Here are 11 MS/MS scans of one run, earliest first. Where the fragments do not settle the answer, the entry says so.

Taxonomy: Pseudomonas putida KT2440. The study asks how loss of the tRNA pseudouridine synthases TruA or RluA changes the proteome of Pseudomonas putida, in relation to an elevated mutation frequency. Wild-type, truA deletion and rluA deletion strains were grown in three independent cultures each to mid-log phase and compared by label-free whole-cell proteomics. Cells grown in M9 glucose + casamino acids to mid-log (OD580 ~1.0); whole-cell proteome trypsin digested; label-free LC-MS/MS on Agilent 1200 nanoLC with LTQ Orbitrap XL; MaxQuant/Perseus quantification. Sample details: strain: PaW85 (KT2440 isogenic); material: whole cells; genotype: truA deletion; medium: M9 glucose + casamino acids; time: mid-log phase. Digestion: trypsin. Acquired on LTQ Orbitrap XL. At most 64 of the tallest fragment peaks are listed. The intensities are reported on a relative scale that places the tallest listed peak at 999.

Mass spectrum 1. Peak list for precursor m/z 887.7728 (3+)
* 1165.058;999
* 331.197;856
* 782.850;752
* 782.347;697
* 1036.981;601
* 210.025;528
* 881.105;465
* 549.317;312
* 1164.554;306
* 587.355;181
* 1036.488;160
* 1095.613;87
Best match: MISDESDRFNPRDPKPADAGKPSK via the M+3 peak (prob. 0.60)
Explained peaks:
* 1165.058;999 <b21^2+i>
* 331.197;856 <y3>
* 782.850;752 <b13^2+i>
* 782.347;697 <b13^2>
* 1036.981;601 <b18^2+i>
* 210.025;528 <?>
* 881.105;465 <?>
* 549.317;312 <?>
* 1164.554;306 <b21^2>
* 587.355;181 <y6>
* 1036.488;160 <b18^2>
* 1095.613;87 <y11>

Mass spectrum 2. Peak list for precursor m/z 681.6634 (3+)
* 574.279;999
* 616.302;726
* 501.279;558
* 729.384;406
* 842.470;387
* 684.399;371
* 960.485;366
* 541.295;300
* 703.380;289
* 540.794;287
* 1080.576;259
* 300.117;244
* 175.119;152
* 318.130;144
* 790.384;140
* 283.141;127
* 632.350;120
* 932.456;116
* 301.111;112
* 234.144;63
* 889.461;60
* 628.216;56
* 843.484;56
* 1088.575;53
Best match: STEVPEDNGDGVLIDSPAAR via the M+1 peak (prob. 0.85)
Formula: C84H136N24O35 | Explained intensity: 42% | Bonds covered: 6 of 19 | From protein: Lipoprotein (PP_1498, Q88MS1) | Position in protein: 138-157
Explained peaks:
* 574.279;999 <?>
* 616.302;726 <y6>
* 501.279;558 <y5>
* 729.384;406 <y7>
* 842.470;387 <y8>
* 684.399;371 <?>
* 960.485;366 <?>
* 541.295;300 <?>
* 703.380;289 <?>
* 540.794;287 <?>
* 1080.576;259 <?>
* 300.117;244 <b3-H2O>
* 175.119;152 <y1>
* 318.130;144 <b3>
* 790.384;140 <?>
* 283.141;127 <?>
* 632.350;120 <?>
* 932.456;116 <?>
* 301.111;112 <?>
* 234.144;63 <?>
* 889.461;60 <?>
* 628.216;56 <int PEDNGD>
* 843.484;56 <?>
* 1088.575;53 <?>

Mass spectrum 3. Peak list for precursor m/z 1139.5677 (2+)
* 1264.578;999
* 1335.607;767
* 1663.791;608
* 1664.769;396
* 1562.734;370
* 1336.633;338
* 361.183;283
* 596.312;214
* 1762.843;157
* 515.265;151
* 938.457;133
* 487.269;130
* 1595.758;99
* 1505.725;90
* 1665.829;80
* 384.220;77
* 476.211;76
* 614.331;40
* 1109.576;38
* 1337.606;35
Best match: GGVGLMVTGGIAPNDEGGVYSGAAK via the M+1 peak (prob. 0.90)
Formula: C97H157N27O34S | Explained intensity: 81% | Bonds covered: 9 of 24 | From protein: 2,4-dienoyl-CoA reductase (fadH, Q88LC7) | Position in protein: 68-92
Explained peaks:
* 1264.578;999 <y13>
* 1335.607;767 <y14>
* 1663.791;608 <y18>
* 1664.769;396 <b19-NH3>
* 1562.734;370 <y17>
* 1336.633;338 <?>
* 361.183;283 <?>
* 596.312;214 <y6>
* 1762.843;157 <y19>
* 515.265;151 <b6>
* 938.457;133 <y10>
* 487.269;130 <a6>
* 1595.758;99 <?>
* 1505.725;90 <y16>
* 1665.829;80 <?>
* 384.220;77 <b5>
* 476.211;76 <?>
* 614.331;40 <b7>
* 1109.576;38 <?>
* 1337.606;35 <?>

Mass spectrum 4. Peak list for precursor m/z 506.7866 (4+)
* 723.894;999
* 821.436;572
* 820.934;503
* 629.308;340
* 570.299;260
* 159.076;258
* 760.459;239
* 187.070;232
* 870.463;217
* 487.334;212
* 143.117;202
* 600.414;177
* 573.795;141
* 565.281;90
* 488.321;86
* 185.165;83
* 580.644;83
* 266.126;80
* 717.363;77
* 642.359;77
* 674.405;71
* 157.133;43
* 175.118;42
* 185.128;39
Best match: VALVGHPNREYLWLLSR via the M+1 peak (prob. 0.90)
Formula: C94H147N27O23 | Explained intensity: 56% | Bonds covered: 6 of 16 | From protein: Outer membrane lipoprotein Blc (PP_4032, Q88FQ5) | Position in protein: 133-149
Explained peaks:
* 723.894;999 <y11^2>
* 821.436;572 <y13^2+i>
* 820.934;503 <y13^2>
* 629.308;340 <?>
* 570.299;260 <?>
* 159.076;258 <?>
* 760.459;239 <?>
* 187.070;232 <?>
* 870.463;217 <y14^2>
* 487.334;212 <?>
* 143.117;202 <a2>
* 600.414;177 <?>
* 573.795;141 <?>
* 565.281;90 <?>
* 488.321;86 <y4>
* 185.165;83 <?>
* 580.644;83 <y14^3>
* 266.126;80 <?>
* 717.363;77 <?>
* 642.359;77 <?>
* 674.405;71 <b7>
* 157.133;43 <int AL-CO>
* 175.118;42 <y1>
* 185.128;39 <int AL>

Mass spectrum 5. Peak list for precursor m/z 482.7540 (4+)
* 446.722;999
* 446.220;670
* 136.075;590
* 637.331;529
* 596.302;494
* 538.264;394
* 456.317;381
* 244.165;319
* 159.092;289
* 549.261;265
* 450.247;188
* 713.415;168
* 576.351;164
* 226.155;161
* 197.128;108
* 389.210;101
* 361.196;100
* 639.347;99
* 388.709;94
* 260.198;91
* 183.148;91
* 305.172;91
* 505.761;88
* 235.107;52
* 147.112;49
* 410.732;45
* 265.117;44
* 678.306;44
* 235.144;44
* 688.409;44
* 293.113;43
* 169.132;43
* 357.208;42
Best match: DFKFVVYEWHFGKPK via the M+1 peak (prob. 0.99)
Formula: C97H131N21O21 | Explained intensity: 51% | Bonds covered: 8 of 14 | From protein: Branched-chain amino acids ABC transporter-periplasmic leucine binding subunit (livK, Q88NR4) | Position in protein: 351-365
Explained peaks:
* 446.722;999 <?>
* 446.220;670 <?>
* 136.075;590 <imm Y>
* 637.331;529 <b5>
* 596.302;494 <y9^2>
* 538.264;394 <b4>
* 456.317;381 <?>
* 244.165;319 <y2>
* 159.092;289 <imm W>
* 549.261;265 <?>
* 450.247;188 <y7^2>
* 713.415;168 <y6>
* 576.351;164 <y5>
* 226.155;161 <y2-H2O>
* 197.128;108 <?>
* 389.210;101 <?>
* 361.196;100 <?>
* 639.347;99 <?>
* 388.709;94 <?>
* 260.198;91 <?>
* 183.148;91 <?>
* 305.172;91 <?>
* 505.761;88 <?>
* 235.107;52 <a2>
* 147.112;49 <y1>
* 410.732;45 <?>
* 265.117;44 <int YE-CO>
* 678.306;44 <?>
* 235.144;44 <?>
* 688.409;44 <?>
* 293.113;43 <int YE>
* 169.132;43 <?>
* 357.208;42 <y6^2>

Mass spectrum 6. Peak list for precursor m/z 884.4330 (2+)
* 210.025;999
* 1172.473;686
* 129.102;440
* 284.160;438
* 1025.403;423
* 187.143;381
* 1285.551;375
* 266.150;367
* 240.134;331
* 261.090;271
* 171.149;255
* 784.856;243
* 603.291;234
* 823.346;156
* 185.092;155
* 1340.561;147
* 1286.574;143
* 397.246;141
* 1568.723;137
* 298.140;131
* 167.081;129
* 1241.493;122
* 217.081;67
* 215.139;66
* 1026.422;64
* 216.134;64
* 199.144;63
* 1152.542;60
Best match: VVPSVLFC[+57.0215]FDGDQAGR via the M+1 peak (prob. 0.90)
Formula: C78H119N21O24S | Explained intensity: 45% | Bonds covered: 5 of 15 | From protein: DNA primase (dnaG, P0A118) | Position in protein: 302-317
Explained peaks:
* 210.025;999 <?>
* 1172.473;686 <y10>
* 129.102;440 <?>
* 284.160;438 <int VPS>
* 1025.403;423 <y9>
* 187.143;381 <?>
* 1285.551;375 <y11>
* 266.150;367 <int VPS-H2O>
* 240.134;331 <?>
* 261.090;271 <?>
* 171.149;255 <a2>
* 784.856;243 <y14^2>
* 603.291;234 <y6>
* 823.346;156 <?>
* 185.092;155 <?>
* 1340.561;147 <?>
* 1286.574;143 <?>
* 397.246;141 <?>
* 1568.723;137 <y14>
* 298.140;131 <?>
* 167.081;129 <?>
* 1241.493;122 <?>
* 217.081;67 <?>
* 215.139;66 <?>
* 1026.422;64 <?>
* 216.134;64 <?>
* 199.144;63 <b2>
* 1152.542;60 <?>

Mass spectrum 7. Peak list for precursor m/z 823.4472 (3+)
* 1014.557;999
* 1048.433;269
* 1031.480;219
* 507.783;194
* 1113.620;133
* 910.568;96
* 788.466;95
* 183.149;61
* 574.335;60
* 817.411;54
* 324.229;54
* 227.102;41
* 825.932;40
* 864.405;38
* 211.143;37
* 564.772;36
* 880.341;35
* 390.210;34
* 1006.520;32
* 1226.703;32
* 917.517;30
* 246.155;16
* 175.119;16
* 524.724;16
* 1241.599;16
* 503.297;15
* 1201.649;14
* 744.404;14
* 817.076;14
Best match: VAMASEGLSGQPLLVPETLALSQR via the M+1 peak (prob. 0.90)
Formula: C107H183N29O35S | Explained intensity: 75% | Bonds covered: 10 of 23 | From protein: DNA mismatch repair protein MutL (mutL, Q88DD1) | Position in protein: 481-504
Explained peaks:
* 1014.557;999 <y9>
* 1048.433;269 <?>
* 1031.480;219 <b11>
* 507.783;194 <y9^2>
* 1113.620;133 <y10>
* 910.568;96 <?>
* 788.466;95 <y7>
* 183.149;61 <int PL-CO>
* 574.335;60 <y5>
* 817.411;54 <?>
* 324.229;54 <int PLL>
* 227.102;41 <int PE>
* 825.932;40 <?>
* 864.405;38 <?>
* 211.143;37 <int PL>
* 564.772;36 <?>
* 880.341;35 <?>
* 390.210;34 <y3>
* 1006.520;32 <?>
* 1226.703;32 <y11>
* 917.517;30 <y8>
* 246.155;16 <?>
* 175.119;16 <y1>
* 524.724;16 <?>
* 1241.599;16 <b13>
* 503.297;15 <y4>
* 1201.649;14 <?>
* 744.404;14 <?>
* 817.076;14 <?>

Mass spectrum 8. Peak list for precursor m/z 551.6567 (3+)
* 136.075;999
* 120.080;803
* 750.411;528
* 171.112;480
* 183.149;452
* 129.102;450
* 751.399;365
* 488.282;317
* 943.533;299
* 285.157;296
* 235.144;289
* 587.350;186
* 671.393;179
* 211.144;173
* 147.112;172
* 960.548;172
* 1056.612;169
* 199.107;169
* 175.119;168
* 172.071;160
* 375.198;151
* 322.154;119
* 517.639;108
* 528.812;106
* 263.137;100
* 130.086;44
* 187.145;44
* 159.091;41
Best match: TPLNGILGFTHLLQK via the M+1 peak (prob. 0.90)
Formula: C77H126N20O20 | Explained intensity: 41% | Bonds covered: 5 of 14 | From protein: histidine kinase (gacS, Q88MC3) | Position in protein: 299-313
Explained peaks:
* 136.075;999 <?>
* 120.080;803 <imm F>
* 750.411;528 <?>
* 171.112;480 <a2>
* 183.149;452 <?>
* 129.102;450 <y1-H2O>
* 751.399;365 <?>
* 488.282;317 <?>
* 943.533;299 <y8>
* 285.157;296 <int LNG>
* 235.144;289 <?>
* 587.350;186 <?>
* 671.393;179 <?>
* 211.144;173 <?>
* 147.112;172 <y1>
* 960.548;172 <?>
* 1056.612;169 <y9>
* 199.107;169 <b2>
* 175.119;168 <?>
* 172.071;160 <?>
* 375.198;151 <?>
* 322.154;119 <?>
* 517.639;108 <y14^3>
* 528.812;106 <y9^2>
* 263.137;100 <?>
* 130.086;44 <y1-NH3>
* 187.145;44 <?>
* 159.091;41 <?>

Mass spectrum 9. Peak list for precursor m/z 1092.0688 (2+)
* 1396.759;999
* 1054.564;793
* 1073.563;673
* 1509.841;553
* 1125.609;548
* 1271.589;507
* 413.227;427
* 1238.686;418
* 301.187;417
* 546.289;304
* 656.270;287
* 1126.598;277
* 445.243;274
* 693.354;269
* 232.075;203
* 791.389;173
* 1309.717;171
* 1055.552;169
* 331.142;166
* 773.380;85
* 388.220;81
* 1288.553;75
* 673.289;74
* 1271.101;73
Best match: C[+57.0215]AVDNLLSALAGERPVNLVNG via the M+1 peak (prob. 0.90)
Formula: C92H156N28O31S | Explained intensity: 53% | Bonds covered: 8 of 20 | From protein: Phosphonate dehydrogenase (ptxD, Q88HI1) | Position in protein: 300-320
Explained peaks:
* 1396.759;999 <y14>
* 1054.564;793 <y10>
* 1073.563;673 <?>
* 1509.841;553 <y15>
* 1125.609;548 <y11>
* 1271.589;507 <?>
* 413.227;427 <?>
* 1238.686;418 <y12>
* 301.187;417 <?>
* 546.289;304 <?>
* 656.270;287 <b6-NH3>
* 1126.598;277 <?>
* 445.243;274 <?>
* 693.354;269 <?>
* 232.075;203 <b2>
* 791.389;173 <?>
* 1309.717;171 <y13>
* 1055.552;169 <?>
* 331.142;166 <b3>
* 773.380;85 <?>
* 388.220;81 <?>
* 1288.553;75 <?>
* 673.289;74 <b6>
* 1271.101;73 <?>

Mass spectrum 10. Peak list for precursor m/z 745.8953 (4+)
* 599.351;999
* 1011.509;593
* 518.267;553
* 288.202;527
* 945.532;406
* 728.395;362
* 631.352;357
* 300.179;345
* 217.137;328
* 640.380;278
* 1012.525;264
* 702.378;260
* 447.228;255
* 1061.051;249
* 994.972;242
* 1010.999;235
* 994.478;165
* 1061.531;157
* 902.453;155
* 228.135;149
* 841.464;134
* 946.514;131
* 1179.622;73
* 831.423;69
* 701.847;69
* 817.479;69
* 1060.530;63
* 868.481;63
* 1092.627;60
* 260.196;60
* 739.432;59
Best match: AVRAELVESGFNEAVVQSFGATTDLLVR via the M+2 peak (prob. 0.90)
Formula: C131H212N36O43 | Explained intensity: 17% | Bonds covered: 8 of 27 | From protein: Protein-export membrane protein SecF (secF, Q88PL4) | Position in protein: 57-84
Explained peaks:
* 599.351;999 <?>
* 1011.509;593 <?>
* 518.267;553 <?>
* 288.202;527 <?>
* 945.532;406 <y9>
* 728.395;362 <?>
* 631.352;357 <?>
* 300.179;345 <?>
* 217.137;328 <?>
* 640.380;278 <b6>
* 1012.525;264 <b10>
* 702.378;260 <?>
* 447.228;255 <?>
* 1061.051;249 <?>
* 994.972;242 <?>
* 1010.999;235 <?>
* 994.478;165 <?>
* 1061.531;157 <?>
* 902.453;155 <?>
* 228.135;149 <?>
* 841.464;134 <?>
* 946.514;131 <?>
* 1179.622;73 <y11>
* 831.423;69 <?>
* 701.847;69 <b13^2>
* 817.479;69 <y7>
* 1060.530;63 <?>
* 868.481;63 <b8>
* 1092.627;60 <?>
* 260.196;60 <?>
* 739.432;59 <b7>

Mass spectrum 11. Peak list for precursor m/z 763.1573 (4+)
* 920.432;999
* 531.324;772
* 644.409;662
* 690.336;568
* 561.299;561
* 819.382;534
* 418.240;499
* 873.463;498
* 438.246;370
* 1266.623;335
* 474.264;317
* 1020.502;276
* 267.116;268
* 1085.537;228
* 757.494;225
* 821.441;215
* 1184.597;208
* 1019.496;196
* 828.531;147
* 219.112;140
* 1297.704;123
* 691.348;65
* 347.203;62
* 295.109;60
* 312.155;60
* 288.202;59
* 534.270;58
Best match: RGVMLTNTPDVLTETTADTGFALILATAR via the M+1 peak (prob. 0.90)
Formula: C132H222N36O44S | Explained intensity: 43% | Bonds covered: 10 of 28 | From protein: Phosphonate dehydrogenase (ptxD, Q88HI1) | Position in protein: 88-116
Explained peaks:
* 920.432;999 <?>
* 531.324;772 <y5>
* 644.409;662 <y6>
* 690.336;568 <?>
* 561.299;561 <?>
* 819.382;534 <?>
* 418.240;499 <y4>
* 873.463;498 <b8>
* 438.246;370 <?>
* 1266.623;335 <?>
* 474.264;317 <?>
* 1020.502;276 <?>
* 267.116;268 <?>
* 1085.537;228 <b10>
* 757.494;225 <y7>
* 821.441;215 <?>
* 1184.597;208 <b11>
* 1019.496;196 <?>
* 828.531;147 <y8>
* 219.112;140 <int FA>
* 1297.704;123 <b12>
* 691.348;65 <?>
* 347.203;62 <y3>
* 295.109;60 <?>
* 312.155;60 <int PDV>
* 288.202;59 <?>
* 534.270;58 <b10-H2O^2>